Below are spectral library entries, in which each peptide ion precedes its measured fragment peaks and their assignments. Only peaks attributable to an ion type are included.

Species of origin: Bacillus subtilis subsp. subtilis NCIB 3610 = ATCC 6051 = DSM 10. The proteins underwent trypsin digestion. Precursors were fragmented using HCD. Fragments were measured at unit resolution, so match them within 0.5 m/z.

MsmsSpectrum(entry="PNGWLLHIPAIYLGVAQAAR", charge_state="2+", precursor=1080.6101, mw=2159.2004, peak_mz=np.array([229.1, 251.1, 269.2, 427.1, 455.1, 516.1, 540.3, 551.2, 552.2, 568.3, 615.3, 653.3, 663.3, 681.2, 818.4, 931.5, 932.6]), i=np.array([8, 17, 22, 28, 37, 16, 27, 28, 10, 41, 11, 32, 16, 32, 82, 100, 77]), annotation=["y2-NH3", "b3-H2O", "b3", "a4 or y4-H2O", "b4", "y5", "a5", "b5-NH3", "b5-NH3 isotope", "b5", "y6 or y12++", "a6", "b6-H2O", "b6", "b7", "b8", "b8 isotope"])
Posterior probability: 0.99

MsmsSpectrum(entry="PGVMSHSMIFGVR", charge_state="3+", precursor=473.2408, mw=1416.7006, peak_mz=np.array([254.1, 296.2, 305.3, 331.2, 348.8, 385.2, 405.3, 467.3, 478.2, 479.2, 517.2, 582.6, 591.3, 592.3, 609.1, 632.4, 661.0, 696.2, 722.3, 723.3, 791.4, 809.3, 810.3, 827.2, 946.5, 1033.4, 1034.5, 1164.6]), i=np.array([17, 16, 52, 31, 66, 8, 14, 41, 83, 21, 63, 16, 65, 17, 8, 20, 80, 8, 56, 15, 9, 100, 35, 7, 19, 20, 11, 8]), annotation=["b3", "b6-H2O++ or y5++", "b6++", "y3", "b7++", "b4", "y7++ or b8-H2O++", "p-H2O+++", "y4", "y4 isotope", "y9++", "y10++", "y5", "y5 isotope", "b6", "y11++", "y12++", "b7", "y6", "y6 isotope", "y7-H2O", "y7", "y7 isotope", "b8", "y8", "y9", "y9 isotope", "y10"])
Posterior probability: 0.99